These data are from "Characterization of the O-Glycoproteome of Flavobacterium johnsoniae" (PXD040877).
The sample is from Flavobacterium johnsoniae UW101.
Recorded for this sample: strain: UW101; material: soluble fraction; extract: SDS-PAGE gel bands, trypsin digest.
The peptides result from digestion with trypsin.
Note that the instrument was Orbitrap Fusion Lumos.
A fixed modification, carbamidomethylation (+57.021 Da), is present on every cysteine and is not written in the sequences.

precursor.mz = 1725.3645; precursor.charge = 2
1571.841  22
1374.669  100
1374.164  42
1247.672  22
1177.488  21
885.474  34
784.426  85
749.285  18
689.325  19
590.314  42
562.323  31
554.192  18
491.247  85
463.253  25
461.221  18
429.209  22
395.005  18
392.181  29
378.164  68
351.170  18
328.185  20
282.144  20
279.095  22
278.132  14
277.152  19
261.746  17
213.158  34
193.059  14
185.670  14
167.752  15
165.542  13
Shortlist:
1. YDVLVLPPSFPYGGMENPNLTFLTPGVIAGDR - 0.60
Assigned peaks: y(8) = 784.426, y(9) = 885.474, y(26)++ = 1374.164, b(2) = 279.095, b(3) = 378.164, b(4) = 491.247, b(5) = 590.314, a(4) = 463.253, a(5) = 562.323, VL internal = 213.158, PPS internal = 282.144, DVL internal = 328.185, PPSF internal = 429.209, PPSFPY internal = 689.325, y(26)++ isotope = 1374.669